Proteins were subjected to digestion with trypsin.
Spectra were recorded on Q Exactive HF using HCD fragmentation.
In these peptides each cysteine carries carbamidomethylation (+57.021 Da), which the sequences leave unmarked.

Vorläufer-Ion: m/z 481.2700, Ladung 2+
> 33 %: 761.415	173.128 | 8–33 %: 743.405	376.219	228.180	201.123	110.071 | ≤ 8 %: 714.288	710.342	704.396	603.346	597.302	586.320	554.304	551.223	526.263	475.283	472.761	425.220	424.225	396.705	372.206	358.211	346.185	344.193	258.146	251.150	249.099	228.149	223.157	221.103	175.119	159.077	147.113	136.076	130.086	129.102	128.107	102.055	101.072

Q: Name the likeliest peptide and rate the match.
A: SIGTQVGTAK
Certainty: high

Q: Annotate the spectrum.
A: 173.128 a2 | 761.415 y8 | 201.123 b2 | 743.405 y8-18 | 376.219 y4 | 475.283 y5 | 147.113 y1 | 603.346 y6 | 704.396 y7 | 372.206 y8-18(2+) | 129.102 y1-18 | 258.146 b3 | 130.086 y1-17 | 586.320 b6 | 472.761 precursor-17(2+) | 159.077 internal-GT | 101.072 imm(Q) | 358.211 y4-18

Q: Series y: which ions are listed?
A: y1, y4, y5, y6, y7 and y8.

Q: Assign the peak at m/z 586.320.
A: The peak at m/z 586.320 is b6: the first 6 residues (SIGTQV), charge 1+.

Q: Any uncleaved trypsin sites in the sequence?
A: Count: 0.